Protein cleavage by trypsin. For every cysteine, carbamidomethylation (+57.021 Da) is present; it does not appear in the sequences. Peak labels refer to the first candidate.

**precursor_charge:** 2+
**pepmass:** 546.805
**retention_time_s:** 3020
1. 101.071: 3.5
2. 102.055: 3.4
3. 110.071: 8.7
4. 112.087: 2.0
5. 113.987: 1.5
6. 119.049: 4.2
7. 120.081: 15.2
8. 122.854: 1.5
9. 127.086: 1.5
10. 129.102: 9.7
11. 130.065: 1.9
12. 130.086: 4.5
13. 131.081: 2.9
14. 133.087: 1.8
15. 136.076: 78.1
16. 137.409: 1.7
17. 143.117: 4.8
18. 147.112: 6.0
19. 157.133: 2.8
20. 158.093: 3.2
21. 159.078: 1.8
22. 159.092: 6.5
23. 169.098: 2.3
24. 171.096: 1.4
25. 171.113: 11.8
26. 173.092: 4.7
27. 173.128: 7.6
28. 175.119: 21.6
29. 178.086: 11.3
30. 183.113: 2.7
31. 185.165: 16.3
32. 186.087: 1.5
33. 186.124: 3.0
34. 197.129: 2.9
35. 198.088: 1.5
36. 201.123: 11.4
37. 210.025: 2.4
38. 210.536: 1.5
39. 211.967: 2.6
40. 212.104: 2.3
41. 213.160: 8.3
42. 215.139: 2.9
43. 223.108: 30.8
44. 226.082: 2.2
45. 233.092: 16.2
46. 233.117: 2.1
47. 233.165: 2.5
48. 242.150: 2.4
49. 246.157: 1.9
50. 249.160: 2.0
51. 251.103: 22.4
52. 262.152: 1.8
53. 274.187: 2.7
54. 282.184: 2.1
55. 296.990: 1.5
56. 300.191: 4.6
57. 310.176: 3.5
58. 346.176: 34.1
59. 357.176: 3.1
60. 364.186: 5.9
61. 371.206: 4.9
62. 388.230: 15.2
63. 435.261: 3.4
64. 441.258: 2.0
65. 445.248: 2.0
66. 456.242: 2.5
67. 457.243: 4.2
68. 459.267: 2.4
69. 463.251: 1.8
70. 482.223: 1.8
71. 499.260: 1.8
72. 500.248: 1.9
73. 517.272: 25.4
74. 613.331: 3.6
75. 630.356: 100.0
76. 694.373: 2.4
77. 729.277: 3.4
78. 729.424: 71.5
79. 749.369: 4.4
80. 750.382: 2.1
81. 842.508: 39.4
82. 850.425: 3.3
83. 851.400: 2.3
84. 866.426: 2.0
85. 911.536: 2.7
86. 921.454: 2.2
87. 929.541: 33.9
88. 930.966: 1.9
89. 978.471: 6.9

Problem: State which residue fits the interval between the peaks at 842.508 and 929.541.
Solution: The spacing comes out at 87.033. That corresponds to serine (S), residue mass 87.032.

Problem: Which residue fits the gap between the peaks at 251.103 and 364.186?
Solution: Delta = 113.083; match: leucine or isoleucine (L/I) (residue mass 113.084).

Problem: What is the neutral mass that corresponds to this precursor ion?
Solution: Mass (neutral) 1091.595 Da, computed as (m/z − 1.00728) × 2.

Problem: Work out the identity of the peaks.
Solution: {"175.119": "y1", "274.187": "y2", "388.230": "y3", "517.272": "y4", "630.356": "y5", "729.424": "y6", "842.508": "y7", "929.541": "y8", "251.103": "b2", "364.186": "b3", "463.251": "b4", "158.093": "y1-NH3", "371.206": "y3-NH3", "499.260": "y4-H2O", "500.248": "y4-NH3", "613.331": "y5-NH3", "911.536": "y8-H2O", "233.092": "b2-H2O", "346.176": "b3-H2O", "445.248": "b4-H2O", "223.108": "a2", "435.261": "a4", "173.128": "SL-CO internal", "183.113": "SL-H2O internal", "185.165": "LV-CO internal", "201.123": "SL internal", "213.160": "LV internal", "300.191": "SLV internal", "357.176": "LEN internal", "456.242": "VLEN internal", "102.055": "Imm-E", "112.087": "Imm-R-NH3", "136.076": "Imm-Y"}

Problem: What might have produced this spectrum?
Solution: YSLVLENVR
Chance of being right: 0.99